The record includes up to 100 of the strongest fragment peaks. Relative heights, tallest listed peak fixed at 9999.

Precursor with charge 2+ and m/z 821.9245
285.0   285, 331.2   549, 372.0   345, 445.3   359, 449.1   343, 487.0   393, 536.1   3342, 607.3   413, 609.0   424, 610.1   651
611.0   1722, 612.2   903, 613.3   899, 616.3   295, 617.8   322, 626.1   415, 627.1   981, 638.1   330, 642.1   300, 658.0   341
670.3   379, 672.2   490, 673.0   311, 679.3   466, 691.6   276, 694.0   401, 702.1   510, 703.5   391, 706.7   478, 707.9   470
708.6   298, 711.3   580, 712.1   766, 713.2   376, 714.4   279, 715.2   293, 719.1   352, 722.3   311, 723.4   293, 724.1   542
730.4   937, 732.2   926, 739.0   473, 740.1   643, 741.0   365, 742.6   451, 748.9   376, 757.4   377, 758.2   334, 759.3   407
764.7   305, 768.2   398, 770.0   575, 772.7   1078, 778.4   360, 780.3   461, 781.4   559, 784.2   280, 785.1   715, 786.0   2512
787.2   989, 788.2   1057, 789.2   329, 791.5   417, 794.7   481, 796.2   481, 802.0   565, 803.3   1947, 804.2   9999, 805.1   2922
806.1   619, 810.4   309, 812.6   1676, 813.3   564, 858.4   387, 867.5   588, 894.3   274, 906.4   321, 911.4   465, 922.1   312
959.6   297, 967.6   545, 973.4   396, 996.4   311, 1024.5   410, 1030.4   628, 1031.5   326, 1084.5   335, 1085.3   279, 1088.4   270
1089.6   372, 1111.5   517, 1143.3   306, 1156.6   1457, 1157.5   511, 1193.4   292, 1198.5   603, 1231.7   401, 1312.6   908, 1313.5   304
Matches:
* AQVIFLDGEGPANPSK (secure, 99%)
PTMs: none; Calculated mass: 1641.8362 Da; Intensity explained: 10%; Cleavages seen: 6 of 15; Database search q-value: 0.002; Order not shown by the fragments: A1-F5, D7-E9, P11-A12, P14-K16
What each peak is: 331.2 [y3] | 670.3 [y7] | 672.2 [b6] | 759.3 [a7] | 812.6 [parent-18(2+)] | 973.4 [b9] | 1030.4 [b10] | 1031.5 [b10 M+1] | 1084.5 [y11] | 1198.5 [b12] | 1312.6 [b13] | 1313.5 [b13 M+1]

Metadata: Digestion: trypsin. Fragmentation used: CID. Low-resolution MS/MS; allow 0.5 m/z on fragment masses.